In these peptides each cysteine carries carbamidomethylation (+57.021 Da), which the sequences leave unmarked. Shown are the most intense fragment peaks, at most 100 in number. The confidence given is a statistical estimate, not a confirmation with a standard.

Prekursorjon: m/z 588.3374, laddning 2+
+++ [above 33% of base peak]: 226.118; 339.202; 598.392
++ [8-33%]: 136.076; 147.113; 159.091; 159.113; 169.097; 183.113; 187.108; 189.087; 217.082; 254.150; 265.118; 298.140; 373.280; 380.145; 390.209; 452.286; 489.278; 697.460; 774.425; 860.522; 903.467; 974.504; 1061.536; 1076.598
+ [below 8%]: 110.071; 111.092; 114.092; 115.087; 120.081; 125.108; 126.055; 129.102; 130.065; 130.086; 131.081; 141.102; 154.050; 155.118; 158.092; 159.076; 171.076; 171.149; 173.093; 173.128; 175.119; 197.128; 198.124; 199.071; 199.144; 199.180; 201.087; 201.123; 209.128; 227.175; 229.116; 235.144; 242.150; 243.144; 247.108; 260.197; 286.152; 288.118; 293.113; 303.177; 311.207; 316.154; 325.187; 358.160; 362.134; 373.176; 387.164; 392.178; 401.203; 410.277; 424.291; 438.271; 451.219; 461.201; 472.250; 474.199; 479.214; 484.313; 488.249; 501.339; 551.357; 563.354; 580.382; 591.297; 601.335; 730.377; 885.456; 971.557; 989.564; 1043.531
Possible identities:
1) VSEYVPQIIK - 99%
Formula: C55H90N12O16 | Calculated mass: 1174.6598 Da | Cleavages seen: 9 of 9 | Measured neutral mass: 1174.660 Da
Assignments:
  147.113 y1
  260.197 y2
  373.280 y3
  501.339 y4
  598.392 y5
  697.460 y6
  860.522 y7
  989.564 y8
  1076.598 y9
  187.108 b2
  479.214 b4
  129.102 y1-H2O
  130.086 y1-NH3
  484.313 y4-NH3
  971.557 y8-H2O
  169.097 b2-H2O
  298.140 b3-H2O
  461.201 b4-H2O
  159.113 a2
  451.219 a4
  325.187 VPQ internal
  339.202 PQI internal
  362.134 SEY-H2O internal
  380.145 SEY internal
  392.178 EYV internal
  438.271 VPQI internal
  452.286 PQII internal
  488.249 YVPQ internal
  136.076 imm(Y)

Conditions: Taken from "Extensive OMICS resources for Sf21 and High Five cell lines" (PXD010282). The study covers Spodoptera frugiperda and Trichoplusia ni. The sample: strain: Sf21; material: cells; extract: tryptic peptides, high pH reversed-phase prefractionated; method: MaxQuant Andromeda peak list, HCD FTMS. Enzyme used for proteolysis: trypsin. Charge deconvolution was applied to those fragments whose charge was readable.